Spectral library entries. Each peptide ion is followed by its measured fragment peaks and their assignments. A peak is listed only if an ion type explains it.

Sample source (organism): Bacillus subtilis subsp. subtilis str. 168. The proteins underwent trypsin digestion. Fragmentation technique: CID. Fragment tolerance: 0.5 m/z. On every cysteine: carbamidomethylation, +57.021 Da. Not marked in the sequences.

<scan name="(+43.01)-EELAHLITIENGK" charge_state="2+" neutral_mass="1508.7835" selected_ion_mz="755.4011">
<peak_mz>1363.86 1193.64 1192.65 1096.83 1095.65 1046.63 1045.63 1025.63 1024.62 950.54 932.60 888.70 887.54 850.47 849.43 775.56 774.44 746.24 736.38 669.35 662.41 661.37 644.40 623.31 604.81 560.36 548.35 512.98 486.32 447.23 429.29 415.13 318.23 302.07</peak_mz>
<I>112 92 280 89 498 100 323 255 884 156 293 246 864 187 639 169 817 276 610 607 117 999 98 487 158 228 134 284 170 318 152 371 130 155</I>
<annotation>"b12" "b10 13C" "b10" "y10 13C" "y10" "b9-H2O 13C" "b9-H2O" "y9 13C" "y9" "b8" "b8-H2O" "y8 13C" "y8" "b7 13C" "b7" "y7 13C" "y7" "parent-H2O^2+" "b6" "y12^2+" "y6 13C" "y6" "y6-NH3" "b5" "y11^2+" "y5" "y10^2+" "y9^2+" "b4" "y4" "y4-H2O" "b3" "y3" "b2"</annotation>
</scan>
Probability: 0.85

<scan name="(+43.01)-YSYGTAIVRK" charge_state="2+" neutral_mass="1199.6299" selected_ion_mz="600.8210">
<peak_mz>1054.66 995.68 994.61 908.66 907.61 745.58 744.55 726.43 688.51 687.56 686.38 591.96 586.58 515.45 514.39 497.87 486.41 454.47 439.13 402.35</peak_mz>
<I>80 77 111 65 150 156 597 55 52 137 54 999 240 194 75 492 102 265 93 73</I>
<annotation>"b9" "y9 13C" "y9" "y8 13C" "y8" "y7 13C" "y7" "y7-H2O" "y6 13C" "y6" "b6" "parent-H2O^2+" "y5" "y4" "b4" "y9^2+" "a4" "y8^2+" "b3-H2O" "y3"</annotation>
</scan>
Probability: 0.90